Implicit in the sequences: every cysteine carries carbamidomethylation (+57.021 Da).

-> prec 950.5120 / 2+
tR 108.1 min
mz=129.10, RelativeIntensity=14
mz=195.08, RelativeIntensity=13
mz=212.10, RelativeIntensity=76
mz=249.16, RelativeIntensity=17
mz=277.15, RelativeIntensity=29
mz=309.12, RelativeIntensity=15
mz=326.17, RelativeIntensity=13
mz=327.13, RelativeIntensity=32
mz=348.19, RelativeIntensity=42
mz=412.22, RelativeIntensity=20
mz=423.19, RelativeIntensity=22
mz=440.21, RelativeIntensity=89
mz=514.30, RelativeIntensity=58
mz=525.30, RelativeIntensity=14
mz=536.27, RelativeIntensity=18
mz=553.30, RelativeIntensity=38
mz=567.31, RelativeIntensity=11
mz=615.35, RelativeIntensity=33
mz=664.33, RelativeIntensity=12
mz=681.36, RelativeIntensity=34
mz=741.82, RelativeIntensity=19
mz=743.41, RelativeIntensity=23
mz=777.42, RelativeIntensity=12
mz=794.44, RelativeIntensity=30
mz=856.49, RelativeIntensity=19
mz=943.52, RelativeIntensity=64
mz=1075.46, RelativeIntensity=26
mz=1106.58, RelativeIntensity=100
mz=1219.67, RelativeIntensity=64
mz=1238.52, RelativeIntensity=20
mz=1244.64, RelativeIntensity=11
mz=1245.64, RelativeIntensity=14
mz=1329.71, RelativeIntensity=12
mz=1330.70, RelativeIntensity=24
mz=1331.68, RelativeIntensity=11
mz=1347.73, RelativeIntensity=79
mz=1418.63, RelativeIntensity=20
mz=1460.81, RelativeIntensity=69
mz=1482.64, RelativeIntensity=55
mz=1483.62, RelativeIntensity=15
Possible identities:
#1 NPDIIQLYSLQTPNGVK | 0.99
PTMs: none
Elemental formula: C85H138N22O27
Calculated mass: 1899.0102 Da
Share of listed intensity explained: 77%
Bonds covered: 11 of 16
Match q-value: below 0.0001
Measured neutral mass: 1899.009 Da
Ions assigned:
m/z 129.10: y1-H2O
m/z 195.08: b2-NH3
m/z 212.10: b2
m/z 309.12: b3-H2O
m/z 326.17: int. PDI
m/z 327.13: b3
m/z 412.22: a4
m/z 423.19: b4-NH3
m/z 440.21: b4
m/z 514.30: y5
m/z 525.30: a5
m/z 536.27: b5-NH3
m/z 553.30: b5
m/z 567.31: int. PDIIQ
m/z 615.35: y6
m/z 664.33: b6-NH3
m/z 681.36: b6
m/z 743.41: y7
m/z 794.44: b7
m/z 856.49: y8
m/z 943.52: y9
m/z 1106.58: y10
m/z 1219.67: y11
m/z 1329.71: y12-H2O
m/z 1330.70: y12-NH3
m/z 1347.73: y12
m/z 1460.81: y13
Probable co-eluting peptide: LYAAPFYGESSM[Oxidation]VMYR (2+), giving b2 277.15, b3 348.19, y9 1075.46, y10 1238.52, y12 1482.64

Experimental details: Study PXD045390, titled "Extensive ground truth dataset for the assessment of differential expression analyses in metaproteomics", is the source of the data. The peptides come from proteins digested with trypsin. Fragment spectra were generated by HCD and measured on Orbitrap Exploris 480.